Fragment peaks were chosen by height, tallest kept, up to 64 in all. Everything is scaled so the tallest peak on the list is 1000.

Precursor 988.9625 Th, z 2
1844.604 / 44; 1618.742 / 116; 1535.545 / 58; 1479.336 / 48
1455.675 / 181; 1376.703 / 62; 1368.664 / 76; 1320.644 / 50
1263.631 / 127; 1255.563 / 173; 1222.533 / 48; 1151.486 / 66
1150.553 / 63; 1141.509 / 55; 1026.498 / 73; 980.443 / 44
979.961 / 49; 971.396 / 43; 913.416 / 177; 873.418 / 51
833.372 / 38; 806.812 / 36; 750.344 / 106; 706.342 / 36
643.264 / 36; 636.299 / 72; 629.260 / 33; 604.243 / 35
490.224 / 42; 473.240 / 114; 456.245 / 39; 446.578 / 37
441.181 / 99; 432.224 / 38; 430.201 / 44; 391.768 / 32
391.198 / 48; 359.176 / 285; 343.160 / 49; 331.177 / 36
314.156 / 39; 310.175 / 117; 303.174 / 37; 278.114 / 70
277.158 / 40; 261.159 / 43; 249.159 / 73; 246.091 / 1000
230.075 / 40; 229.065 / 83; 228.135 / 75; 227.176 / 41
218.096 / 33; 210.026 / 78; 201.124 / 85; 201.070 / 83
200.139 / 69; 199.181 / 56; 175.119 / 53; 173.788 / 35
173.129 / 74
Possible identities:
1. MNIYSLNDIYNYYYK [99%]
Elemental formula: C93H129N19O27S | Error: +4.0 ppm | Bond coverage: 12 of 14 | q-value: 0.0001 | Order taken from the database: M1-N2, Y14-K15
Peaks accounted for: y2 310.175, y3 473.240, y4 636.299, y5 750.344, y6 913.416, y7 1026.498, y8 1141.509, y9 1255.563, y10 1368.664, y11 1455.675, y12 1618.742, b2 246.091, b3 359.176, b2-NH3 229.065, a2 218.096, a3 331.177, p-H2O 2+ 979.961, p-NH3 2+ 980.443, internal-SL-CO 173.129, internal-NI-CO 200.139, internal-SL 201.124, internal-NI 228.135, internal-ND 230.075, internal-YN 278.114, internal-LND 343.160, internal-NIY 391.198, internal-YNY 441.181, internal-LNDI 456.245, internal-YNYY 604.243

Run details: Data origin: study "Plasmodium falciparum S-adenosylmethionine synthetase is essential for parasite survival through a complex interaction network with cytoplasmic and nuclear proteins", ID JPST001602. The sample: organism: Plasmodium falciparum; strain: NF54; extract: streptavidin pull-down of biotinylated proteins; method: nanoLC-MS/MS Orbitrap Exploris 480 DDA positive mode. Proteolysis was carried out with trypsin. Fragmentation: HCD.